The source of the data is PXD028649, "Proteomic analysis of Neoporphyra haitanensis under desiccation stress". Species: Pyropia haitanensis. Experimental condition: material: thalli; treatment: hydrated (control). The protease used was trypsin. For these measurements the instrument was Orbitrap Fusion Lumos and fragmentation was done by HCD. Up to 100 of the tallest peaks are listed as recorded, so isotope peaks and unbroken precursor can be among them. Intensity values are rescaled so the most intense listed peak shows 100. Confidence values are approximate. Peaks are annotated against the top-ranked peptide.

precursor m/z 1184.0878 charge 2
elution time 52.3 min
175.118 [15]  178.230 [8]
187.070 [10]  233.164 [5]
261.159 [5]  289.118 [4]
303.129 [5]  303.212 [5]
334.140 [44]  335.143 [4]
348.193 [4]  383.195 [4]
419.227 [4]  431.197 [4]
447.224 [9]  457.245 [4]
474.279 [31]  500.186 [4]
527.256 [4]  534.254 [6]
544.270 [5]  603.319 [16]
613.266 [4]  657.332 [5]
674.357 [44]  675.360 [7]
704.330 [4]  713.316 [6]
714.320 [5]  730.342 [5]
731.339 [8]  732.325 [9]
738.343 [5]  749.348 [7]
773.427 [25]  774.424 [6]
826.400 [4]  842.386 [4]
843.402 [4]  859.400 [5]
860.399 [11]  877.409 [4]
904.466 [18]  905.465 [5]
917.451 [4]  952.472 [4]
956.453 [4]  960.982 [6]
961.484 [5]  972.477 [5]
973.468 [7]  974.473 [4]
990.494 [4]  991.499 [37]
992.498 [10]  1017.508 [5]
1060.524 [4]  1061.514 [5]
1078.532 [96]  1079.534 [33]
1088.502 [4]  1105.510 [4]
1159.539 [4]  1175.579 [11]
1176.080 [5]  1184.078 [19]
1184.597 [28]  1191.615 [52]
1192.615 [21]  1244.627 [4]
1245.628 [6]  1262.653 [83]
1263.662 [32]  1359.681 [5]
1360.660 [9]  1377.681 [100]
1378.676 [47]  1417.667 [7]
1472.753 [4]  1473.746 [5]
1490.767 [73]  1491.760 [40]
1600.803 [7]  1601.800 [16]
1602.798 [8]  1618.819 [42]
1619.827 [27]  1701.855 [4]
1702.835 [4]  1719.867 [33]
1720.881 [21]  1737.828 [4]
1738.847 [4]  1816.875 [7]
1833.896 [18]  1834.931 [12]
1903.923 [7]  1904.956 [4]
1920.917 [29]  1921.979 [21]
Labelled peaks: y1 at 175.118, b2 at 187.070, internal FL-CO at 233.164, internal FL at 261.159, internal SNT at 303.129, y2 at 303.212, b3 at 334.140, b3 13C at 335.143, internal FLS at 348.193, a4 at 419.227, internal MVAE at 431.197, b4 at 447.224, y4-NH3 at 457.245, y4 at 474.279, b5 at 534.254, y5 at 603.319, y6-NH3 at 657.332, y6 at 674.357, y6 13C at 675.360, b7-H2O at 731.339, b7-NH3 at 732.325, b7 at 749.348, y7 at 773.427, y7 13C at 774.424, b8-H2O at 859.400, b8 at 877.409, y8 at 904.466, y8 13C at 905.465, y17^2+ at 917.451, y18-NH3^2+ at 952.472, y18^2+ at 960.982, y18^2+ 13C at 961.484, b9-H2O at 972.477, b9-NH3 at 973.468, b9-NH3 13C at 974.473, b9 at 990.494, y9 at 991.499, y9 13C at 992.498, y19^2+ at 1017.508, y10-H2O at 1060.524, y10-NH3 at 1061.514, y10 at 1078.532, y10 13C at 1079.534, b10-NH3 at 1088.502, b10 at 1105.510, b11-NH3 at 1159.539, parent-NH3^2+ at 1175.579, parent-NH3^2+ 13C at 1176.080, parent^2+ at 1184.078, y11 at 1191.615, y11 13C at 1192.615, y12-H2O at 1244.627, y12-NH3 at 1245.628, y12 at 1262.653, y12 13C at 1263.662, y13-H2O at 1359.681, y13-NH3 at 1360.660, y13 at 1377.681, y13 13C at 1378.676, y14-H2O at 1472.753, y14-NH3 at 1473.746, y14 at 1490.767, y14 13C at 1491.760, y15-H2O at 1600.803, y15-NH3 at 1601.800, y15-NH3 13C at 1602.798, y15 at 1618.819, y15 13C at 1619.827, y16-H2O at 1701.855, y16-NH3 at 1702.835, y16 at 1719.867, y16 13C at 1720.881, y17-NH3 at 1816.875, y17 at 1833.896, y18-NH3 at 1903.923, y18 at 1920.917
Best hit: GEFLSNTQLDALSSMVAEGNKR
Confidence: 99%
Runners-up: none
Chemical formula: C99H163N29O36S
Precursor mass error: +3.1 ppm
Cleavages seen: 19 of 21
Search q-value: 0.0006
Observed mass: 2366.161 Da
Order taken from the database: G1-E2, G19-N20